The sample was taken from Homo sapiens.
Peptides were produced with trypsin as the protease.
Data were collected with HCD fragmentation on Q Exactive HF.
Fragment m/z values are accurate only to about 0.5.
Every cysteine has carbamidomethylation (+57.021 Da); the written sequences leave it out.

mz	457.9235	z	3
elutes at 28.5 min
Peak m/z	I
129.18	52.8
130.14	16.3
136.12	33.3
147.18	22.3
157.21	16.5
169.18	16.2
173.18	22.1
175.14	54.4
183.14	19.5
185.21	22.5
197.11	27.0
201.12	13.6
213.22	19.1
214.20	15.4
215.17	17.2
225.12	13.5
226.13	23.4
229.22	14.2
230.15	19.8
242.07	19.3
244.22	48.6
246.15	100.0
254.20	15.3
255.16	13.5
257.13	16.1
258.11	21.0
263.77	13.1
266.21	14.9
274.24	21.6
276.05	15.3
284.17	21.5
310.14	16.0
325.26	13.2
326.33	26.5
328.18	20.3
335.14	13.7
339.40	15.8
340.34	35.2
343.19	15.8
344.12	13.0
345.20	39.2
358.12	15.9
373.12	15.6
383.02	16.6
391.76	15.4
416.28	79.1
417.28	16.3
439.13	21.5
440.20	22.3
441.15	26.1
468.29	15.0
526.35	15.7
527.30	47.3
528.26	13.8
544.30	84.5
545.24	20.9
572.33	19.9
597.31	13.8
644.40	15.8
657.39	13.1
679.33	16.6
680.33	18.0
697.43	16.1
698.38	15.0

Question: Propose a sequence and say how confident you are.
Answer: QIKDETLQAAVR
Confidence: firm

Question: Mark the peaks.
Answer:
175.14: y1
274.24: y2
345.20: y3
416.28: y4
544.30: y5
657.39: y6
242.07: b2
257.13: y2-NH3
328.18: y3-NH3
526.35: y5-H2O
527.30: y5-NH3
225.12: b2-NH3
468.29: b4-NH3
597.31: b5-NH3
417.28: y4 isotope
528.26: y5-NH3 isotope
545.24: y5 isotope

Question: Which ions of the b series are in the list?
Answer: b2.

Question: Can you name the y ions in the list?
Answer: y1, y2, y3, y4, y5 and y6.